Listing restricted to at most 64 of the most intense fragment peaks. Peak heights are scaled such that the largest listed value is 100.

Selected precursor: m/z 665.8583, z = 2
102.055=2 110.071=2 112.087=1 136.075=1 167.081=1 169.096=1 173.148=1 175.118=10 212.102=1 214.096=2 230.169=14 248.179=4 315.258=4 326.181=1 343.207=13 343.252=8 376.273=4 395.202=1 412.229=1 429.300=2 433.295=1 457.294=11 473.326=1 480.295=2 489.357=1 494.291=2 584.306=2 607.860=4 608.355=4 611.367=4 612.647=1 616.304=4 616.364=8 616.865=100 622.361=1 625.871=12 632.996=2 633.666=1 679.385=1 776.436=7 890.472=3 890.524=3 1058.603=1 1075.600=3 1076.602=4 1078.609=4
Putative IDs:
1. (+229.16)-LNPGPLS(+79.97)PAR	0.99
PTMs: a TMT 6/10/11-plex tag on the N-terminus and phosphorylation on S7 | Formula: C53[13C]4H97N15[15N]O18P | Calculated mass: 1329.7009 Da | Taxon: Danio rerio | Precursor neutral mass: 1329.702 Da
Annotated peaks:
102.055=2[?] 110.071=2[?] 112.087=1[R-NH3 immonium] 136.075=1[?] 167.081=1[?] 169.096=1[int PA] 173.148=1[?] 175.118=10[y1] 212.102=1[int NP] 214.096=2[?] 230.169=14[cleaved tag] 248.179=4[?] 315.258=4[a1] 326.181=1[y3-NH3] 343.207=13[y3] 343.252=8[b1] 376.273=4[?] 395.202=1[?] 412.229=1[y4-H3PO4] 429.300=2[a2] 433.295=1[?] 457.294=11[b2] 473.326=1[?] 480.295=2[?] 489.357=1[?] 494.291=2[?] 584.306=2[?] 607.860=4[?] 608.355=4[?] 611.367=4[b4] 612.647=1[?] 616.304=4[?] 616.364=8[?] 616.865=100[prec-H3PO4²⁺] 622.361=1[y6-H3PO4] 625.871=12[?] 632.996=2[?] 633.666=1[?] 679.385=1[y7-H3PO4] 776.436=7[y8-H3PO4] 890.472=3[y9-H3PO4] 890.524=3[b7-H3PO4] 1058.603=1[b9-H3PO4] 1075.600=3[?] 1076.602=4[?] 1078.609=4[?]

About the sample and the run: The material is from Danio rerio. Recorded for this sample: material: liver; extract: IMAC phosphopeptide enrichment; tmt mix: wild type and elovl6 knockout livers. The digestion used trypsin. Mass spectrometer Q Exactive Plus, fragmentation HCD.